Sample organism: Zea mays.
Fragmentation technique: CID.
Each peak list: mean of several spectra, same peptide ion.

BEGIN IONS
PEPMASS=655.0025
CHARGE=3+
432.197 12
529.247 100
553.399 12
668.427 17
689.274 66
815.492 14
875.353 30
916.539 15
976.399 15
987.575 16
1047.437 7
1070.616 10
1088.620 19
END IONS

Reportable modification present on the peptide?
Yes, modified as follows: carbamidomethylation on C12 and carbamidomethylation on C15.

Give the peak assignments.
m/z 432.197: y3
m/z 529.247: y4
m/z 689.274: y5
m/z 875.353: y6
m/z 976.399: y7
m/z 1047.437: y8
m/z 553.399: b5
m/z 668.427: b6
m/z 815.492: b7
m/z 916.539: b8
m/z 987.575: b9
m/z 1088.620: b10
m/z 1070.616: b10-H2O

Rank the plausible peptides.
KLVVIDFTATWC(cam)PPC(cam)R [99%]

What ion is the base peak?
The ion at m/z 529.247 is y4, corresponding to the last 4 residues (PPCR), charge 1+.

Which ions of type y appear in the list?
y3, y4, y5, y6, y7 and y8.